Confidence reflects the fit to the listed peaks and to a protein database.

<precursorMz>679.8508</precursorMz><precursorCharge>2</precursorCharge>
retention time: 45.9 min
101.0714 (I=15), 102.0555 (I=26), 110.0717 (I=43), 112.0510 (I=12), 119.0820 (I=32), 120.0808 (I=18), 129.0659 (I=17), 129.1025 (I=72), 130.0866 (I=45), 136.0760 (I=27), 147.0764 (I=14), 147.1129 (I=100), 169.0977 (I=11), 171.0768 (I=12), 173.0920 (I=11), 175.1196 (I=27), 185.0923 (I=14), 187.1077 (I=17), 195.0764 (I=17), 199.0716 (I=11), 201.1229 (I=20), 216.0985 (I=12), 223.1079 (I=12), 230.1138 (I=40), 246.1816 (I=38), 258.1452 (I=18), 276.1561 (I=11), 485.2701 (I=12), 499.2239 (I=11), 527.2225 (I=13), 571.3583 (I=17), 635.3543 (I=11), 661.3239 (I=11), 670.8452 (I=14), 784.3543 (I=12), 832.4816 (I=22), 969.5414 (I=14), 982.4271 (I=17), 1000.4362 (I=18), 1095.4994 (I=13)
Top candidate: SSNTHSAVESLVK (99%)
PTMs: none
Molecular formula: C56H95N17O22
Calculated monoisotopic mass: 1357.6838 Da
Intensity explained: 61%
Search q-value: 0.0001
Protein match: COP9 signalosome complex subunit 3 (csn-3, Q9N425)
Location: 348-360
Precursor neutral mass: 1357.687 Da
Order not fixed by the main ion series: S1-T4, S6-V8, E9-S10
What each peak is: y1 at 147.1129 | y2 at 246.1816 | y8 at 832.4816 | y9 at 969.5414 | y9++ at 485.2701 | b5 at 527.2225 | b8 at 784.3543 | b10 at 1000.4362 | y1-H2O at 129.1025 | y1-NH3 at 130.0866 | b10-H2O at 982.4271 | b11-H2O at 1095.4994 | a2 at 147.0764 | a5 at 499.2239 | precursor-H2O++ at 670.8452 | int(SL) at 201.1229 | int(NT) at 216.0985 | int(SAV) at 258.1452 | immonium E at 102.0555 | immonium H at 110.0717

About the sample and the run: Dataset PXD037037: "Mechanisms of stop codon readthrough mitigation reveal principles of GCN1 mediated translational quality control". Organisms in this study: Caenorhabditis elegans and Homo sapiens. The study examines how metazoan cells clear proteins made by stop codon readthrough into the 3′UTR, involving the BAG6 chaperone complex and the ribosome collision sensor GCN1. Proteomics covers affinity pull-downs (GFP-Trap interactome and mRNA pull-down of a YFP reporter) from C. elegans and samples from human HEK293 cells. The peptides result from digestion with trypsin. Spectra were recorded on Q Exactive HF using HCD fragmentation.